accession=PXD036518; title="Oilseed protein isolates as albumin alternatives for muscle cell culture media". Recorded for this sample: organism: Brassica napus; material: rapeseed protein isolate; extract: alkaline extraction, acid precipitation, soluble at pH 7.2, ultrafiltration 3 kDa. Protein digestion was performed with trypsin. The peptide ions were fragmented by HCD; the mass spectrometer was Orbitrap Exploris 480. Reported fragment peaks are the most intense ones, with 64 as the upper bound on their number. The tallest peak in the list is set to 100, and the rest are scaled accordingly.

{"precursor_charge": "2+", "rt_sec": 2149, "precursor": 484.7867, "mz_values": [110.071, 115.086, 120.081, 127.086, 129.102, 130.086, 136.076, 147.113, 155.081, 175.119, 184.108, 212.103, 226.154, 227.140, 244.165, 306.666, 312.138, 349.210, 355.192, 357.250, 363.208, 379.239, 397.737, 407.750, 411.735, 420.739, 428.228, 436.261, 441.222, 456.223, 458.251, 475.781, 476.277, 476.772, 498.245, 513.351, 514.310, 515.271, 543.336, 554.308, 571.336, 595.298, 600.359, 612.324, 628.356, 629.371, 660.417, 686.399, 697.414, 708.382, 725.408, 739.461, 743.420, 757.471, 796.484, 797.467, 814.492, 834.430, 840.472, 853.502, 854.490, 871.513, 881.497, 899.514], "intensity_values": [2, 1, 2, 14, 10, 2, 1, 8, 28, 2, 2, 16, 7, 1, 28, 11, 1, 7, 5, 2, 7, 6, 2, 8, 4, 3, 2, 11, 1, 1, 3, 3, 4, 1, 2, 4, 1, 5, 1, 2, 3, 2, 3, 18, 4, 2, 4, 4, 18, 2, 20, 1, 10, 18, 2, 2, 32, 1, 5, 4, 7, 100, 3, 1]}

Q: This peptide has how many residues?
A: 9 residues.

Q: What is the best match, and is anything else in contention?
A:
1. PGGPFRIPK (prob. 99%)

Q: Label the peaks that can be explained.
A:
120.08 immonium F
127.09 a2
129.10 y1-H2O
130.09 y1-NH3
147.11 y1
155.08 b2
184.11 a3
212.10 b3
226.15 y2-H2O
227.14 y2-NH3
244.17 y2
306.67 b6++
357.25 y3
363.21 b7++
379.24 y6++
407.75 y7++
411.74 b8++
428.23 a5
436.26 y8++
456.22 b5
458.25 int GPFR
475.78 p-H2O++
476.28 p-NH3++
513.35 y4
514.31 int PFRI
595.30 b6-NH3
612.32 b6
660.42 y5
697.41 a7
708.38 b7-NH3
725.41 b7
757.47 y6
797.47 y7-NH3
814.49 y7
854.49 y8-NH3
871.51 y8

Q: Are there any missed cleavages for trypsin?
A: No cut occurred after R6, so the count is 1.

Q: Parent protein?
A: BnaC01g19310D protein (BnaC01g19310D, A0A078GVU3, Brassica napus), residues 38 to 46.

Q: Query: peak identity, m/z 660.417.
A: The signal at m/z 660.417 corresponds to y5, namely the last 5 residues (FRIPK), charge 1+.